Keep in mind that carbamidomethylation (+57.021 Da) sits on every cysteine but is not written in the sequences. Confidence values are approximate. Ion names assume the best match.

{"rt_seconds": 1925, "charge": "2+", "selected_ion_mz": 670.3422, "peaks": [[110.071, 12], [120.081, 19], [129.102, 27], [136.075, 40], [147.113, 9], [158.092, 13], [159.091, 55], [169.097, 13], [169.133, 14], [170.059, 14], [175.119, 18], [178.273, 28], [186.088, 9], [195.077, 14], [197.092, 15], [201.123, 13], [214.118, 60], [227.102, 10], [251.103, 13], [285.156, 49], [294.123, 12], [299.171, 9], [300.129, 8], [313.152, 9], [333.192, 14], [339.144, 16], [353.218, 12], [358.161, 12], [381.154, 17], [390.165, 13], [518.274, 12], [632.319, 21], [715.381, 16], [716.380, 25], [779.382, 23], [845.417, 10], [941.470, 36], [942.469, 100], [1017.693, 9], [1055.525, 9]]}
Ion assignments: 147.113 is y(1); 333.192 is y(2); 518.274 is y(4); 632.319 is y(5); 779.382 is y(6); 1055.525 is y(8); 214.118 is b(2); 285.156 is b(3); 129.102 is y(1)-H2O; 197.092 is b(2)-NH3; 299.171 is NAL internal; 300.129 is NGQ internal; 120.081 is imm. F; 136.075 is imm. Y; 159.091 is imm. W
Putative IDs:
- VNALYFNGQWK (secure)
Mods: none | Elemental formula: C64H90N16O16 | Calculated mass: 1338.6721 Da | Cleavages seen: 7 of 10 | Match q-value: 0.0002 | Source protein: Plasminogen activator inhibitor 1 (SERPINE1, P05121) | Location: 189-199 | Protein's organism: Homo sapiens | Neutral mass: 1338.670 Da | Peptide ends: one end was not made by the enzyme | Residues the ladder does not order: V1-N2, L4-Y5, G8-Q9

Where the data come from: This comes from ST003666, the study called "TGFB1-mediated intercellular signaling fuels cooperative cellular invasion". The origin of the sample is Homo sapiens. Conditions of this sample: material: conditioned medium; strain: follower subpopulation. Peptides were generated by digestion with trypsin. MS2 spectra: HCD, acquired on Thermo Orbitrap Fusion Lumos Tribrid.